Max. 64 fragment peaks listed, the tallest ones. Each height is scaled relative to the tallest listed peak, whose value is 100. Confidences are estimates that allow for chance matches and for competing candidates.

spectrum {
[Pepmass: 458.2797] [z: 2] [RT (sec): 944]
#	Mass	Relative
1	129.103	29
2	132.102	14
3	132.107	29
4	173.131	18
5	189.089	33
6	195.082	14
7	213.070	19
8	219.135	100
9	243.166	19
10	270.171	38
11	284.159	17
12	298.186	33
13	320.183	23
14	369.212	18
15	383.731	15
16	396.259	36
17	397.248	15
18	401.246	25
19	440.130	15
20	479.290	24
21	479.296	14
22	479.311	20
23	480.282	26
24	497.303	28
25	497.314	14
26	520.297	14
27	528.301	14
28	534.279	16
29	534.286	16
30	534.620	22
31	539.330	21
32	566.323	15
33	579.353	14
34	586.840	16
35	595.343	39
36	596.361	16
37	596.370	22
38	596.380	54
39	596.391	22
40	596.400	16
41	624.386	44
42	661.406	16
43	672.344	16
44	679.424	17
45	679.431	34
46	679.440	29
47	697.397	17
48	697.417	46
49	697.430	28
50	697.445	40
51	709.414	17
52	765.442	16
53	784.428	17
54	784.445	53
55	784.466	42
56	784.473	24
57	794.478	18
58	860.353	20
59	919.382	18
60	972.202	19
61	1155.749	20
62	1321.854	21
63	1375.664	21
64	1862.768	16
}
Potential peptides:
1. KAPVTVTSL | 90%
Precursor error: +1.3 ppm; From protein: Host cell factor 1 (HCFC1, P51610); Stretches of unproven order: K1-V4
Peak identities: {"y1": 132.10, "y2": 219.14, "y3": 320.18, "internal APVT": 369.21, "b8-H2O++": 383.73, "b4": 396.26, "internal PVTV": 397.25, "y4-H2O": 401.25, "b5-H2O": 479.30, "b5-NH3": 480.28, "b5": 497.30, "y5": 520.30, "b6-NH3": 579.35, "b6": 596.38, "b7-H2O": 679.42, "b7": 697.43, "b8": 784.47}

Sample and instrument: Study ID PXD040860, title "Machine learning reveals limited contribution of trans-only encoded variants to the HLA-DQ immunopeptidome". Sample organism: Homo sapiens. Sample details: run type: fraction series; strain: IHW09100; material: HLA-homozygous B lymphoblastoid cells; medium: RPMI with 15% fetal bovine serum and sodium pyruvate; extract: HLA-DQ-bound peptides (SPVL3 antibody affinity eluate); fraction: RP-HPLC fraction 18. The peptides under study were measured in the absence of a protease digestion step. Acquisition instrument: TripleTOF 5600.